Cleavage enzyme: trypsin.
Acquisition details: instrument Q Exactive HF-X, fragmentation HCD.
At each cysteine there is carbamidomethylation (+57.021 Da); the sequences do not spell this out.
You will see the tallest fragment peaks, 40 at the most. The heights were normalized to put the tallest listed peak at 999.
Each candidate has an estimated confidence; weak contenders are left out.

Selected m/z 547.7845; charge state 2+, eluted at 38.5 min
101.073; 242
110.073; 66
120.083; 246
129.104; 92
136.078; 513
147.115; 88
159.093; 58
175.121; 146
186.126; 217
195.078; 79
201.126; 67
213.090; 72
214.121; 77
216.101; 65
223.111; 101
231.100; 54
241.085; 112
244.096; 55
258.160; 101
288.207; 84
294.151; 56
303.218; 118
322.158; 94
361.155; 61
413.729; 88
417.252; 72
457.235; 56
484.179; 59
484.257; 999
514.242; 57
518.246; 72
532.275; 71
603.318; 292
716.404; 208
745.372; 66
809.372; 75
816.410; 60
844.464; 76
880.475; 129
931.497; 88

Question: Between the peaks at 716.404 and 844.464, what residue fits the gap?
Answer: Observed difference: 128.060. Matching residue: glutamine (Q). Residue mass: 128.059.

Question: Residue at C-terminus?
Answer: That is arginine (R).

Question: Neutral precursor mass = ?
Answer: With 1.00728 as the proton mass, (m/z − 1.00728) × 2 = 1093.554 Da.

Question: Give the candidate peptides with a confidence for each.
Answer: YSQIADEIR
Match probability: 99%

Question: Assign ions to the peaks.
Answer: {"imm. Q": 101.073, "imm. Y": 136.078, "y1": 175.121, "a2": 223.111, "y2": 288.207, "b3-H2O": 361.155, "y7-H2O 2+": 413.729, "y3": 417.252, "y4": 532.275, "y5": 603.318, "y6": 716.404, "y7": 844.464, "y8": 931.497}